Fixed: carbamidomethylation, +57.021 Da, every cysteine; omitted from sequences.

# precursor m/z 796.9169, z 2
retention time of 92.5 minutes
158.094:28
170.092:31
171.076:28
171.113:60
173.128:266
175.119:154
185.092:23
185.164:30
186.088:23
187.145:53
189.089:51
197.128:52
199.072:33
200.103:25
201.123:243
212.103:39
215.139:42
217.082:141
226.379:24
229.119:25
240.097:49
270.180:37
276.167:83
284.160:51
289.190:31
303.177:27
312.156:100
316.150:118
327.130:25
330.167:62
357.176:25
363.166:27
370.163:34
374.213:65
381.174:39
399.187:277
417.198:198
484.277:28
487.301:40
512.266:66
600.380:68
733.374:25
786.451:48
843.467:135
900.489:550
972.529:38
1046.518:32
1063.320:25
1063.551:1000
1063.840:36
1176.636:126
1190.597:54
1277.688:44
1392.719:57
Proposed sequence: SLDTIYGGGELLAQR
Estimated probability: 99%
Calculated mass: 1591.8206 Da | Share of listed intensity explained: 83% | Backbone bonds with an ion: 12 of 14 | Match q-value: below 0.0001 | Organism: Cupriavidus metallidurans | Neutral mass: 1591.819 Da | Stretches of unproven order: S1-L2, G9-E10
Annotated peaks:
158.094:28 = y1-NH3
170.092:31 = ?
171.076:28 = ?
171.113:60 = ?
173.128:266 = a2
175.119:154 = y1
185.092:23 = ?
185.164:30 = ?
186.088:23 = ?
187.145:53 = int. TI-CO
189.089:51 = int. DT-CO
197.128:52 = int. TI-H2O
199.072:33 = int. DT-H2O
200.103:25 = int. AQ
201.123:243 = b2
212.103:39 = ?
215.139:42 = int. TI
217.082:141 = int. DT
226.379:24 = ?
229.119:25 = int. LD
240.097:49 = ?
270.180:37 = ?
276.167:83 = ?
284.160:51 = ?
289.190:31 = ?
303.177:27 = y2
312.156:100 = int. LDT-H2O
316.150:118 = b3
327.130:25 = ?
330.167:62 = int. LDT
357.176:25 = int. GGEL
363.166:27 = ?
370.163:34 = ?
374.213:65 = y3
381.174:39 = ?
399.187:277 = b4-H2O
417.198:198 = b4
484.277:28 = ?
487.301:40 = y4
512.266:66 = b5-H2O
600.380:68 = y5
733.374:25 = ?
786.451:48 = y7
843.467:135 = y8
900.489:550 = y9
972.529:38 = ?
1046.518:32 = y10-NH3
1063.320:25 = ?
1063.551:1000 = y10
1063.840:36 = ?
1176.636:126 = y11
1190.597:54 = ?
1277.688:44 = y12
1392.719:57 = y13

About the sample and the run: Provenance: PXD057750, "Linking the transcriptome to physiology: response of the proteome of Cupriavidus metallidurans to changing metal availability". Sample origin: Cupriavidus metallidurans CH34. Experimental condition: medium: Tris-buffered mineral salt medium with sodium gluconate. Enzymatic digestion was performed using trypsin. For these measurements the instrument was Orbitrap Exploris 480 and fragmentation was done by HCD.